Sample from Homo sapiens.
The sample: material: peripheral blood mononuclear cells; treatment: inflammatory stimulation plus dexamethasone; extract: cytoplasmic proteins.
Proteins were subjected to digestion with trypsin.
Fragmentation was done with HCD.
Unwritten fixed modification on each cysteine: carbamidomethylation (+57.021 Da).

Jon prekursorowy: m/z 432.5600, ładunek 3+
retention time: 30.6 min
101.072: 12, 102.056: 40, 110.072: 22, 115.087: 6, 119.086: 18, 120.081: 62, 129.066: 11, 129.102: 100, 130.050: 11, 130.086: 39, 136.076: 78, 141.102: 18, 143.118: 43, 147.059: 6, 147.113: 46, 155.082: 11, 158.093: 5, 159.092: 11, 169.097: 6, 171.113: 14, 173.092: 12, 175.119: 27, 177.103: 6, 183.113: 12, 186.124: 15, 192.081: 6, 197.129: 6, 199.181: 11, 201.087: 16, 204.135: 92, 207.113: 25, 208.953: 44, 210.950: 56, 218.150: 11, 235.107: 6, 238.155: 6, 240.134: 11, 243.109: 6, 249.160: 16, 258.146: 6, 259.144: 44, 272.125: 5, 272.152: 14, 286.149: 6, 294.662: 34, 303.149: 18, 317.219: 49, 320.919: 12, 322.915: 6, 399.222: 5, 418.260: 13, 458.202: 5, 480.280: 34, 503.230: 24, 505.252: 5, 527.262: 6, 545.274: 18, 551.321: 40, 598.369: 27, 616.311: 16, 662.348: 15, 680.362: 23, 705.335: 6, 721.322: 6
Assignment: (carb)-MKEIAEAYLGK
Estimated confidence: 99%
PTMs: carbamylation on the N-terminus | Chemical formula: C57H94N14O18S | Monoisotopic mass: 1294.6591 Da | Explained intensity: 46% | Bond coverage: 8 of 10 | Taxon: Homo sapiens | Precursor neutral mass: 1294.658 Da | Order not fixed by the main ion series: M1-K2, E3-I4
Peak identities:
* 147.113 = y1
* 204.135 = y2
* 317.219 = y3
* 480.280 = y4
* 551.321 = y5
* 680.362 = y6
* 303.149 = b2
* 545.274 = b4
* 616.311 = b5
* 129.102 = y1-H2O
* 130.086 = y1-NH3
* 186.124 = y2-H2O
* 662.348 = y6-H2O
* 527.262 = b4-H2O
* 147.059 = a1
* 272.125 = AEA internal
* 102.056 = immonium E
* 136.076 = immonium Y